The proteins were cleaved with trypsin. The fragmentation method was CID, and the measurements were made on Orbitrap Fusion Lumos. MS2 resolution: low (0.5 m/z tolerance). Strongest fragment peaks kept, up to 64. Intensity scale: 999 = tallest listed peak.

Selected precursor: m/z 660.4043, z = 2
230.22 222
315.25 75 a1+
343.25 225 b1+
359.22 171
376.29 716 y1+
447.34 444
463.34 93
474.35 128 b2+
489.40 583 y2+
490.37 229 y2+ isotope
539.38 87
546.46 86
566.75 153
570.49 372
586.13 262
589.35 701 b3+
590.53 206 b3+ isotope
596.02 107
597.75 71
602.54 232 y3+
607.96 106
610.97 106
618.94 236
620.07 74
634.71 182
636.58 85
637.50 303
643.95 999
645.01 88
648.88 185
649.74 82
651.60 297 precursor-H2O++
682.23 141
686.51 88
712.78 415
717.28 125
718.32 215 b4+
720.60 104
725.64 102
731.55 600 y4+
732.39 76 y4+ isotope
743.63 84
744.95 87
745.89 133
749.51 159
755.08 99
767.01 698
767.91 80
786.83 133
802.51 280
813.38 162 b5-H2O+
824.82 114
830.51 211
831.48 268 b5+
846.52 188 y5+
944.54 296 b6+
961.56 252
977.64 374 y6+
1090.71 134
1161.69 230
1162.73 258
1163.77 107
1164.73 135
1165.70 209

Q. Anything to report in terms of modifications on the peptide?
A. Yes, the following: a TMT 6/10/11-plex tag on the N-terminus and a TMT 6/10/11-plex tag on K7.

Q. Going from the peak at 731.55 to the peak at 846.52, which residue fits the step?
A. Delta = 114.97; match: aspartate (D) (residue mass 115.03).

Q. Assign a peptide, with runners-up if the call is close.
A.
1. (+229.16)-LMDEILK(+229.16) | 99%

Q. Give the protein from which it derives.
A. Dehydrodolichyl diphosphate synthase complex subunit NUS1 (NUS1, Q96E22), residues 148 to 154.